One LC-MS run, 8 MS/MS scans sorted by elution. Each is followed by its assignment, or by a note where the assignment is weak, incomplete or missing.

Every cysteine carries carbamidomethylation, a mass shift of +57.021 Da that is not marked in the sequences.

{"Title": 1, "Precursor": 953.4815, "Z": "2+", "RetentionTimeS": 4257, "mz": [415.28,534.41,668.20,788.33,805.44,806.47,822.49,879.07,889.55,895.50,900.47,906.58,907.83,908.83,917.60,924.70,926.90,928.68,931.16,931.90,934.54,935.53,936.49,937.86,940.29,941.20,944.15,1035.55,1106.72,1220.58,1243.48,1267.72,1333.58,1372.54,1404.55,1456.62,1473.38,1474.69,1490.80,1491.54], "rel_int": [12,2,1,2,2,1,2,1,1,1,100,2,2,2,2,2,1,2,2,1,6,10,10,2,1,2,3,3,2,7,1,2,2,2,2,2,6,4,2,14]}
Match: EGSVEAINAVNNSSLPNGK(+6)
Match probability: 90%
Labelled peaks:
936.49,y9
1035.55,y10
1220.58,y12
1267.72,b13-H2O
1333.58,y13
1404.55,y14

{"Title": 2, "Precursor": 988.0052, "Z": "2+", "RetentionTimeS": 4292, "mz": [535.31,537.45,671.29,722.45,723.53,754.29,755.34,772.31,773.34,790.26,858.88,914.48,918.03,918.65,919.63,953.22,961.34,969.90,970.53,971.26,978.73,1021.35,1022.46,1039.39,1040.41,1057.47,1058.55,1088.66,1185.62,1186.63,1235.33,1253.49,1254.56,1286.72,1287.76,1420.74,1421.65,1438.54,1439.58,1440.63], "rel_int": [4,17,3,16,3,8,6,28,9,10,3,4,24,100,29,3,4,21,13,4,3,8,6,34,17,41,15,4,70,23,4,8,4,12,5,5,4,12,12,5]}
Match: EESSQQTPGIPVGQPSLSK(+6)
Match probability: 45%
Other possibilities: EESSQQTPGIPVGQPSISK(+6) (45%)
Labelled peaks (best match):
537.45,y5
671.29,b6-H2O
722.45,y7
723.53,y7 M+1
772.31,b7-H2O
790.26,b7
858.88,y17^2
914.48,y18-H2O^2
918.65,y9
919.63,y9 M+1
1039.39,b10-H2O
1057.47,b10
1058.55,b10 M+1
1088.66,y11
1185.62,y12
1186.63,y12 M+1
1253.49,b12
1254.56,b12 M+1
1286.72,y13
1287.76,y13 M+1
1420.74,b14-H2O
1438.54,b14
1439.58,b14 M+1

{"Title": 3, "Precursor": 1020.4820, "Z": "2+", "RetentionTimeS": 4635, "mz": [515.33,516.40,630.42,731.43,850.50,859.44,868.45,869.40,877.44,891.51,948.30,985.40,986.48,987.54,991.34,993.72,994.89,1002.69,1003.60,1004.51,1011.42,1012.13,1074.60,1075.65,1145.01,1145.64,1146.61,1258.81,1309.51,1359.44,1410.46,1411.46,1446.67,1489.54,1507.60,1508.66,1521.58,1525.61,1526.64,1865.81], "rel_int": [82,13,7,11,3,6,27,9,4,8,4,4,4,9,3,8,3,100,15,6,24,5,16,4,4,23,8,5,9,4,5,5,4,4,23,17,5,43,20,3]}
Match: EESFTSTIASLHTDPNER(+6)
Match probability: 90%
Labelled peaks:
877.44,b8-H2O
891.51,y16^2
948.30,b9-H2O
987.54,y8
1011.42,parent-H2O^2
1074.60,y9
1075.65,y9 M+1
1145.64,y10
1146.61,y10 M+1
1258.81,y11
1446.67,y13

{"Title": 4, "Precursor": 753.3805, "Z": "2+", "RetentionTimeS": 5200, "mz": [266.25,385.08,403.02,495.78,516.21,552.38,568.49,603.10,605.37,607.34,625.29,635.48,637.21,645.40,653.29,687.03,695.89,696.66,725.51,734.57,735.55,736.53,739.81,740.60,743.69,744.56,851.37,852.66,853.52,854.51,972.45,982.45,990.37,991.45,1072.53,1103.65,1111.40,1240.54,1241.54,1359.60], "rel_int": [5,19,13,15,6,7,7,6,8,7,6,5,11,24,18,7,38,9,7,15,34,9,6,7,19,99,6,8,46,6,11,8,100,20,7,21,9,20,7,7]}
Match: DTWIHSEIEELK(+6)
Match probability: 99%
Labelled peaks:
266.25,y2
385.08,b3-H2O
403.02,b3
495.78,y8^2
516.21,b4
552.38,y9^2
625.29,a5
635.48,b5-H2O
637.21,y5
645.40,y10^2
653.29,b5
687.03,y11-H2O^2
695.89,y11^2
744.56,parent-H2O^2
851.37,b7-H2O
853.52,y7
854.51,y7 M+1
972.45,y8-H2O
982.45,b8
990.37,y8
991.45,y8 M+1
1103.65,y9
1111.40,b9
1240.54,b10
1241.54,b10 M+1

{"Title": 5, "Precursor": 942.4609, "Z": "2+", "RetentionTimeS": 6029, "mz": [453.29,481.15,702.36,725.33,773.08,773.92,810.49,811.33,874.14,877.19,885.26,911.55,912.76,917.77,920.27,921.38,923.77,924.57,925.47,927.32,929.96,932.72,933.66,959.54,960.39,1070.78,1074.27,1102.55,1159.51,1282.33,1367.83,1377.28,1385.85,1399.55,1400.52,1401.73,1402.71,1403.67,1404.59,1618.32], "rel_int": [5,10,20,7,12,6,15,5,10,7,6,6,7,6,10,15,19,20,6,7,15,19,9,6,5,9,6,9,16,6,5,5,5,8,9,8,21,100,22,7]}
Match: FGFEPFGYESTDQILK(+6)
Match probability: 90%
Labelled peaks:
453.29,a4
481.15,b4
702.36,y12^2
725.33,b6
810.49,y7
811.33,y7 M+1
921.38,y8-H2O
927.32,b8-H2O
1074.27,b9
1102.55,y9
1159.51,y10
1403.67,y12
1404.59,y12 M+1

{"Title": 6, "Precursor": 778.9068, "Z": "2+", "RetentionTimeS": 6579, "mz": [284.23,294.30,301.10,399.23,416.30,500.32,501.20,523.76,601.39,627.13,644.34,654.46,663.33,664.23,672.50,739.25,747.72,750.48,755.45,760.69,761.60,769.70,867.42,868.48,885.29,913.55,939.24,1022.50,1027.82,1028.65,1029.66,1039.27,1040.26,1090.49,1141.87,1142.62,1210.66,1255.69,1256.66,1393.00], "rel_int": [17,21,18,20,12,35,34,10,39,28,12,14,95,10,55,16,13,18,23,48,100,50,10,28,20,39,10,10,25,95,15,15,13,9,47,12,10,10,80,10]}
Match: WNDIDQIATSLFK(+6)
Match probability: 99%
Labelled peaks:
284.23,b2-NH3
301.10,b2
399.23,b3-NH3
416.30,b3
500.32,y4
601.39,y5
627.13,b5-NH3
644.34,b5
654.46,y6-H2O
672.50,y6
769.70,parent-H2O^2
867.42,b7-H2O
868.48,b7-NH3
885.29,b7
913.55,y8
1028.65,y9
1029.66,y9 M+1
1141.87,y10
1256.66,y11

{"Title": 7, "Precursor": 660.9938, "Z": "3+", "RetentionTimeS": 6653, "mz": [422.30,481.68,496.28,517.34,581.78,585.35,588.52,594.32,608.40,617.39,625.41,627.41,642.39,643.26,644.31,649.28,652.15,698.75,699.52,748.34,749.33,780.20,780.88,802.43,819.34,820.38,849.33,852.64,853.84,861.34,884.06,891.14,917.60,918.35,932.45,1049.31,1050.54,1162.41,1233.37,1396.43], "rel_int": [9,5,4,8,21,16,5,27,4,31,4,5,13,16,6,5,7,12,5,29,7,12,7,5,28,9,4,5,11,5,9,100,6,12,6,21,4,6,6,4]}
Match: KFLNTLSENADDDGVSVR at M+1
Match probability: 50%
Labelled peaks:
517.34,y5
608.40,b11-H2O^2
617.39,b11^2
853.84,b16^2
917.60,y17-H2O^2

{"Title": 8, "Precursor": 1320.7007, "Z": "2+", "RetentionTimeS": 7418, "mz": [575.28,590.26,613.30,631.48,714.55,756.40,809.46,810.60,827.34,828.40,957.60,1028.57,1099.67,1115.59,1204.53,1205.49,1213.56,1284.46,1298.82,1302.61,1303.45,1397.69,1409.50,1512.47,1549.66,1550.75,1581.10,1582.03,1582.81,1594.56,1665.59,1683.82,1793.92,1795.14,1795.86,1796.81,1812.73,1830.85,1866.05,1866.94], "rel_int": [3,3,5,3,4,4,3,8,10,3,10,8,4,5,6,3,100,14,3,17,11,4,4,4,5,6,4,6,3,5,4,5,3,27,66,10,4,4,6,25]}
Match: TIPVSIYAPWDIANAAFTLDTVQK(+6)
Match probability: 90%
Labelled peaks:
756.40,b7-H2O
810.60,y7
827.34,b8-H2O
957.60,y8
1028.57,y9
1099.67,y10
1115.59,y20^2
1213.56,y11
1284.46,y12
1397.69,y13
1683.82,b16
1795.86,y16
1796.81,y16 M+1
1830.85,b17
1866.94,y17

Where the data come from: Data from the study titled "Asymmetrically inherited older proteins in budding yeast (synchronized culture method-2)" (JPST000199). Organism: Saccharomyces cerevisiae. Sample details: run type: fraction series; material: mother cells; time: one synchronized cell cycle from virgin G1 cells; fraction: 3. enzyme=trypsin. MS instrument: LTQ Orbitrap. Fragment m/z values are accurate only to about 0.5.